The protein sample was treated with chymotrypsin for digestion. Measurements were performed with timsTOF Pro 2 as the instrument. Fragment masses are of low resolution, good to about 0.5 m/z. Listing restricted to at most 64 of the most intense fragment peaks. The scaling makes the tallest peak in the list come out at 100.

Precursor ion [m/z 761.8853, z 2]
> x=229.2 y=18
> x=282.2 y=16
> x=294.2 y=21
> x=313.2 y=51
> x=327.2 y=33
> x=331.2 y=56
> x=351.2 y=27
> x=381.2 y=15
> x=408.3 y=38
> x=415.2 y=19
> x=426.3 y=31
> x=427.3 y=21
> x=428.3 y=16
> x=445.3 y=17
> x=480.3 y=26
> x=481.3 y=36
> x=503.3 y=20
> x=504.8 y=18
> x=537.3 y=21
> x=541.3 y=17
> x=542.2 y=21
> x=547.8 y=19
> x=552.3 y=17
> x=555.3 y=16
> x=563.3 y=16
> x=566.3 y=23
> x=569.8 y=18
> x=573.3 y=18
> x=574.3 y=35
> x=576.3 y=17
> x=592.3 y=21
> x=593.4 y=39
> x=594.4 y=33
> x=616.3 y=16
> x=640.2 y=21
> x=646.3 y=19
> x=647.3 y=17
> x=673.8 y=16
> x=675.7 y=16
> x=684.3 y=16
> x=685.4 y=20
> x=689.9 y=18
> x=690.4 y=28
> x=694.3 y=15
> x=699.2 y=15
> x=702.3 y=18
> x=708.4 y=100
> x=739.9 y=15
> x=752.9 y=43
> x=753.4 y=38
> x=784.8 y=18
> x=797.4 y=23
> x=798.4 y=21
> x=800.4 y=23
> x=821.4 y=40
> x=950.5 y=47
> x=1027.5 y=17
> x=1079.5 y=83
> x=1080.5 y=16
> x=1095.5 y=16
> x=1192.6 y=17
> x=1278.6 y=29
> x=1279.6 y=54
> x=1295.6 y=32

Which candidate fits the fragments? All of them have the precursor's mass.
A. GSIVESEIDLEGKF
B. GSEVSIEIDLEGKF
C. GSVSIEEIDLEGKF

The answer is C.

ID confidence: 0.99
Assigned peaks: 294.2 [y2] | 313.2 [b4-H2O] | 331.2 [b4] | 351.2 [y3] | 426.3 [b5-H2O] | 480.3 [y4] | 555.3 [b6-H2O] | 573.3 [b6] | 593.4 [y5] | 684.3 [b7-H2O] | 689.9 [y12++] | 702.3 [b7] | 708.4 [y6] | 752.9 [precursor-H2O++] | 797.4 [b8-H2O] | 821.4 [y7] | 950.5 [y8] | 1079.5 [y9] | 1080.5 [y9 isotope] | 1192.6 [y10] | 1279.6 [y11]